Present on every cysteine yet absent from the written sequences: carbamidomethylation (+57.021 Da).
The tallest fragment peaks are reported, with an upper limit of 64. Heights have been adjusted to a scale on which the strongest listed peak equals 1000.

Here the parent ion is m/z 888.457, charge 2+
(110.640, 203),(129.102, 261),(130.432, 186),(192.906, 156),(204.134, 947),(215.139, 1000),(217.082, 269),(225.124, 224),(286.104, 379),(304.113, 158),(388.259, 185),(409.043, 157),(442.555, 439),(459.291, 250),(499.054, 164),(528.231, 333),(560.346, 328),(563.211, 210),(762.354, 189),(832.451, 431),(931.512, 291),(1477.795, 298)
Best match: EITDSLDAVGNTTAAIGK
Reliability: fairly confident, 90%
Monoisotopic mass: 1774.8949 Da; Backbone bonds with an ion: 6 of 17; Source protein: Putative K(+)-stimulated pyrophosphate-energized sodium pump (hppA, A0AA87NN75); Residues: 462-479; Observed mass: 1774.899 Da; Residues whose order the peaks leave open: E1-A8, G10-T12, A15-I16, G17-K18
Peaks accounted for:
a2: 215.139
y2: 204.134
y9: 832.451
int. TDS-H2O: 286.104
b5-H2O: 528.231
y6: 560.346
y10: 931.512
int. TD: 217.082
y1-H2O: 129.102
y5: 459.291
b2-H2O: 225.124
y4: 388.259
int. TDS: 304.113

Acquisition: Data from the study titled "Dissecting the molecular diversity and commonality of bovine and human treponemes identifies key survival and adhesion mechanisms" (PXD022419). The proteins had been digested by trypsin. The mass spectrometer used for acquisition was Q Exactive.